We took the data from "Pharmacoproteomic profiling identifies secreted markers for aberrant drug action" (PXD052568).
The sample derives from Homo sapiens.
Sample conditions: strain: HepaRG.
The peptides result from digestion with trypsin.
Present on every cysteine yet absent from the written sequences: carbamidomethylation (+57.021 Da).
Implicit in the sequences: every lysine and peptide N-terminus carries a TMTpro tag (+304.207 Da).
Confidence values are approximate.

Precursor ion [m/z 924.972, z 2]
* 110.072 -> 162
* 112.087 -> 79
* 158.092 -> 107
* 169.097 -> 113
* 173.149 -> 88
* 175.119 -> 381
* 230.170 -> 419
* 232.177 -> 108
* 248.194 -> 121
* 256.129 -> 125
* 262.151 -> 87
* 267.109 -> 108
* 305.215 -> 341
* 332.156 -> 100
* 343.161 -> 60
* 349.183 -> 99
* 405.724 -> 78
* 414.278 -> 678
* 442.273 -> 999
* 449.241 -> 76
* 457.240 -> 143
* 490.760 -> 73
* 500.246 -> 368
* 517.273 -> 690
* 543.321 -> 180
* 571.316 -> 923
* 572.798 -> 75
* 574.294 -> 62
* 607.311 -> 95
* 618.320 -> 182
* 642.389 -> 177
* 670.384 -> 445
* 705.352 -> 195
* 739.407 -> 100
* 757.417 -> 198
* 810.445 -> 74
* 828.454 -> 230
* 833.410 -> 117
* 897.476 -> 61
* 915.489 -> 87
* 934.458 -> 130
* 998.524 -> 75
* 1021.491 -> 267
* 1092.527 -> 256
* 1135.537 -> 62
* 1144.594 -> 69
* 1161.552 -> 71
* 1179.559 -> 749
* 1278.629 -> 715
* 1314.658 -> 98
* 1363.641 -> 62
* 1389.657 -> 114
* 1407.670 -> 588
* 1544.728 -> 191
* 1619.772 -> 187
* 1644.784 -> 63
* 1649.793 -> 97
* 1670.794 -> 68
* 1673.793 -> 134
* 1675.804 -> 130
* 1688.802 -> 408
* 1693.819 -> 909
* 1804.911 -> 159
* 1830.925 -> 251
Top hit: HEVSASTQSTPASSR - confident
Mods: only the fixed ones | Molecular formula: C69[13C]7H126N22[15N]2O29 | Calculated monoisotopic mass: 1847.9298 Da | Intensity explained: 73% | Bond coverage: 13 of 14 | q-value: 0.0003 | Protein match: Spectrin beta chain, non-erythrocytic 1 (SPTBN1, Q01082) | Position in protein: 2311-2325 | Taxon: Homo sapiens | Precursor neutral mass: 1847.929 Da | Residues the ladder does not order: P11-A12
Assigned peaks:
175.119,y1
262.151,y2
349.183,y3
517.273,y5
618.320,y6
705.352,y7
833.410,y8
934.458,y9
1021.491,y10
1092.527,y11
1179.559,y12
1278.629,y13
1407.670,y14
442.273,b1
571.316,b2
670.384,b3
757.417,b4
828.454,b5
915.489,b6
1144.594,b8
572.798,b8²⁺
158.092,y1-NH3
332.156,y3-NH3
500.246,y5-NH3
1161.552,y12-H2O
1389.657,y14-H2O
739.407,b4-H2O
810.445,b5-H2O
897.476,b6-H2O
998.524,b7-H2O
607.311,b9-H2O²⁺
1314.658,b10-H2O
414.278,a1
543.321,a2
642.389,a3
169.097,internal PA
256.129,internal PAS
343.161,internal PASS
110.072,immonium H
112.087,immonium R-NH3
305.215,tag ion